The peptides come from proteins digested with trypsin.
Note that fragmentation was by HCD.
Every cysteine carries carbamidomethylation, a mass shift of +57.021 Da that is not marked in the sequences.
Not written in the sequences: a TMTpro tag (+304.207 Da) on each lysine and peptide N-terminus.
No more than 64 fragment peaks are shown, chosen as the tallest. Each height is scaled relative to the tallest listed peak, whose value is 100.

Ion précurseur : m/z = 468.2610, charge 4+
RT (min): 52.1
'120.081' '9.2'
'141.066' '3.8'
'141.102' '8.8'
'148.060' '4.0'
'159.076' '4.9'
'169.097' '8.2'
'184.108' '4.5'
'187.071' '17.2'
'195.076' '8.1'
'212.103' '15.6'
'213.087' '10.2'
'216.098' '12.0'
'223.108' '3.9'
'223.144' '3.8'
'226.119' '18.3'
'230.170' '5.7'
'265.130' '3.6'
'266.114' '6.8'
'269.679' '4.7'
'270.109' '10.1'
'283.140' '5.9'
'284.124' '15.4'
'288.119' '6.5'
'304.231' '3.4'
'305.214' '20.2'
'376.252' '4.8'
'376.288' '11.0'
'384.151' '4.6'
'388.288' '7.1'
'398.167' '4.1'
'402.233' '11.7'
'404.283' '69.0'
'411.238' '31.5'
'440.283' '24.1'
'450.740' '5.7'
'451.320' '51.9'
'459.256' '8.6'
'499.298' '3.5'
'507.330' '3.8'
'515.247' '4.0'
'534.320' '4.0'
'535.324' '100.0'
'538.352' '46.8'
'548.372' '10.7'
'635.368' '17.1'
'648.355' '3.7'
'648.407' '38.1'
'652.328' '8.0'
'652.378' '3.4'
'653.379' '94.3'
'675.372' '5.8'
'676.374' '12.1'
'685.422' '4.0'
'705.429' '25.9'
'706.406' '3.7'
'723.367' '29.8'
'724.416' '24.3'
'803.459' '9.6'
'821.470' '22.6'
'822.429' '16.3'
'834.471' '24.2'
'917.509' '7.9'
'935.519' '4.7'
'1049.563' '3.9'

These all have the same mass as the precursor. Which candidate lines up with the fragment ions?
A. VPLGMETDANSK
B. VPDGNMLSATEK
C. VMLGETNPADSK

Answer: C, VMLGETNPADSK.

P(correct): 99%
Ion assignments:
451.320  y1+ +K
538.352  y2+ +S
269.679  y2++
653.379  y3+ +D
724.416  y4+ +A
821.470  y5+ +P
411.238  y5++
404.283  b1+ +V
535.324  b2+ +M
648.407  b3+ +L
705.429  b4+ +G
834.471  b5+ +E
935.519  b6+ +T
1049.563  b7+ +N
635.368  y3-H2O+
706.406  y4-H2O+
803.459  y5-H2O+
402.233  y5-H2O++
459.256  y6-H2O++
917.509  b6-H2O+
376.288  a1+
507.330  a2+
141.102  internal-PA-CO
159.076  internal-GE-CO
169.097  internal-PA
184.108  internal-NP-CO
187.071  internal-GE
212.103  internal-NP
216.098  internal-TN
270.109  internal-GET-H2O
283.140  internal-NPA
284.124  internal-PAD
288.119  internal-GET
398.167  internal-NPAD
305.214  tag ion